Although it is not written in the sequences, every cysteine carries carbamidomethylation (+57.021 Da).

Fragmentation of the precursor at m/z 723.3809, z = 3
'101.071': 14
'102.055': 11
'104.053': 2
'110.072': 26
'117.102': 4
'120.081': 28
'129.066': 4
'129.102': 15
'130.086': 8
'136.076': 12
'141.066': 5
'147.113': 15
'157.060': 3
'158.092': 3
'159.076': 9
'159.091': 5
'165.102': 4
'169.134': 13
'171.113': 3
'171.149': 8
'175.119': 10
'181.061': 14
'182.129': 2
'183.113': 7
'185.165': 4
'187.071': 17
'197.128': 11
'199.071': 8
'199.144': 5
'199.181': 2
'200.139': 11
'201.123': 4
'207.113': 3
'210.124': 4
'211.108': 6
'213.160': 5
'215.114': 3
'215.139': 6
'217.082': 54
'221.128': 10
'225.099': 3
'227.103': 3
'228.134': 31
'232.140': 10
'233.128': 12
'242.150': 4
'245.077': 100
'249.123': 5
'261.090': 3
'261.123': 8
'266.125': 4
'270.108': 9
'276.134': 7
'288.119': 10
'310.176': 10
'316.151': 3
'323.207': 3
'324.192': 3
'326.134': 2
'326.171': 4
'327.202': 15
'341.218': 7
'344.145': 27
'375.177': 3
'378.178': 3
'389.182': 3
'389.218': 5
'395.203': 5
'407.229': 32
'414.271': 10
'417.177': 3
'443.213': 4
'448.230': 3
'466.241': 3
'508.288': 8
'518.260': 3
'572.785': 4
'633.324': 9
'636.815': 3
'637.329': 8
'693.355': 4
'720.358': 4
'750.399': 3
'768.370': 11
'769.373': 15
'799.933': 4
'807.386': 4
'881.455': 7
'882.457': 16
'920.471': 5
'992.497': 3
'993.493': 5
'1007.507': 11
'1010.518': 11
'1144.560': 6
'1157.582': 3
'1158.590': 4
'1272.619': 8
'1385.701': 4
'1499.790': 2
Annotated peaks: y1 +K at 147.11 | y2 +Y at 310.18 | y3 +P at 407.23 | y5 +PE at 633.32 | y6 +S at 720.36 | y7 +S at 807.39 | y8 +L at 920.47 | y9 +S at 1007.51 | y10 +H at 1144.56 | y10^2 at 572.79 | y12 +GA at 1272.62 | y12^2 at 636.82 | y13 +L at 1385.70 | y13^2 at 693.36 | b2 +DE at 245.08 | b3 +V at 344.15 | b4 +V at 443.21 | b17^2 at 881.46 | y1-H2O at 129.10 | y1-NH3 at 130.09 | y3-H2O at 389.22 | y4-H2O at 518.26 | b3-H2O at 326.13 | a2 at 217.08 | a3 at 316.15 | int GA at 129.07 | int LG at 171.11 | int VV-CO at 171.15 | int SL-H2O at 183.11 | int VL-CO at 185.17 | int VV at 199.14 | int VQ-CO at 200.14 | int SL at 201.12 | int VL at 213.16 | int HS at 225.10 | int PE at 227.10 | int VQ at 228.13 | int PY-CO at 233.13 | int LGA at 242.15 | int PY at 261.12 | int GAH at 266.13 | int VVQ at 327.20 | int QVL at 341.22 | immonium Q at 101.07 | immonium E at 102.06 | immonium H at 110.07 | immonium Y at 136.08
Top hit: DEVVQVLLGAHSLSSPEPYK
Certainty: 99%
Runners-up: -
Molecular formula: C97H154N24O32
Calculated monoisotopic mass: 2167.1161 Da
Precursor error: +2.2 ppm
Share of listed intensity explained: 61%
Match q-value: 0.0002
From protein: Complement factor D (Cfd, P32038)
Location: 74-93
Organism: Rattus norvegicus
Order not fixed by the main ion series: D1-E2, Q5-L7, G9-A10, P16-E17

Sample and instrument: Species: Rattus norvegicus. Sample details: method: nanoLC-MS/MS, data-dependent acquisition, label-free. The proteins had been digested by trypsin.